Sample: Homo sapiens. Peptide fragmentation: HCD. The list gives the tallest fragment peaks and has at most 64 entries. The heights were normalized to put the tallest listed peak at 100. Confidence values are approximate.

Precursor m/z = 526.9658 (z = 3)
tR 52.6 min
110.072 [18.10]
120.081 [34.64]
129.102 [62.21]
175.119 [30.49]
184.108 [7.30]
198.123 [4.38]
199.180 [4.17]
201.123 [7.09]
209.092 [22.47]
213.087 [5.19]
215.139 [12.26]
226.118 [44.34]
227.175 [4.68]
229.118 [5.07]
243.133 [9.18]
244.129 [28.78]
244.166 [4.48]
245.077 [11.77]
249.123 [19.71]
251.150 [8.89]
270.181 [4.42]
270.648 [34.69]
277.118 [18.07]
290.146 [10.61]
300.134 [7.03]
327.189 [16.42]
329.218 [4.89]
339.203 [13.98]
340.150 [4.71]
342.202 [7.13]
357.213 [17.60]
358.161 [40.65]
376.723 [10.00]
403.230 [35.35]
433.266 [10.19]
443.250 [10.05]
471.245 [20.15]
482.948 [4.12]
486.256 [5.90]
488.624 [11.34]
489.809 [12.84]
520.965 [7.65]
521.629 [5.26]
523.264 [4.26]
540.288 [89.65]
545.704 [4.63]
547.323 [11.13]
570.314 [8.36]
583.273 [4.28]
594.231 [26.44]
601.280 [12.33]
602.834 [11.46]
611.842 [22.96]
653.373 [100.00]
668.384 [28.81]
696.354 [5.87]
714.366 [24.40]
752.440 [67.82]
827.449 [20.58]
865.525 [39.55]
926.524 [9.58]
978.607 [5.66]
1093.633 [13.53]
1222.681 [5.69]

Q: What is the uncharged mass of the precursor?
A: Subtract 1.00728 from the m/z and multiply the result by 3: 1577.876 Da.

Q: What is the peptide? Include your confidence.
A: DKIEDILVLHLDR, 99%

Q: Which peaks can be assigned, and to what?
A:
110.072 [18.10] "imm(H)"
120.081 [34.64] "?"
129.102 [62.21] "?"
175.119 [30.49] "y1"
184.108 [7.30] "?"
198.123 [4.38] "?"
199.180 [4.17] "int(IL-CO)"
201.123 [7.09] "int(DI-CO)"
209.092 [22.47] "?"
213.087 [5.19] "?"
215.139 [12.26] "int(IE-CO)"
226.118 [44.34] "b2-H2O"
227.175 [4.68] "int(IL)"
229.118 [5.07] "int(DI)"
243.133 [9.18] "int(IE)"
244.129 [28.78] "b2"
244.166 [4.48] "?"
245.077 [11.77] "int(ED)"
249.123 [19.71] "?"
251.150 [8.89] "int(LH)"
270.181 [4.42] "?"
270.648 [34.69] "y4²⁺"
277.118 [18.07] "?"
290.146 [10.61] "y2"
300.134 [7.03] "?"
327.189 [16.42] "y5²⁺"
329.218 [4.89] "a3"
339.203 [13.98] "b3-H2O"
340.150 [4.71] "int(IED-H2O)"
342.202 [7.13] "int(DIL)"
357.213 [17.60] "b3"
358.161 [40.65] "int(IED)"
376.723 [10.00] "y6²⁺"
403.230 [35.35] "y3"
433.266 [10.19] "y7²⁺"
443.250 [10.05] "?"
471.245 [20.15] "int(IEDI)"
482.948 [4.12] "?"
486.256 [5.90] "b4"
488.624 [11.34] "y12³⁺"
489.809 [12.84] "y8²⁺"
520.965 [7.65] "prec-H2O³⁺"
521.629 [5.26] "?"
523.264 [4.26] "y4-NH3"
540.288 [89.65] "y4"
545.704 [4.63] "?"
547.323 [11.13] "y9²⁺"
570.314 [8.36] "?"
583.273 [4.28] "b5-H2O"
594.231 [26.44] "?"
601.280 [12.33] "b5"
602.834 [11.46] "y10-H2O²⁺"
611.842 [22.96] "y10²⁺"
653.373 [100.00] "y5"
668.384 [28.81] "y11²⁺"
696.354 [5.87] "b6-H2O"
714.366 [24.40] "b6"
752.440 [67.82] "y6"
827.449 [20.58] "b7"
865.525 [39.55] "y7"
926.524 [9.58] "b8"
978.607 [5.66] "y8"
1093.633 [13.53] "y9"
1222.681 [5.69] "y10"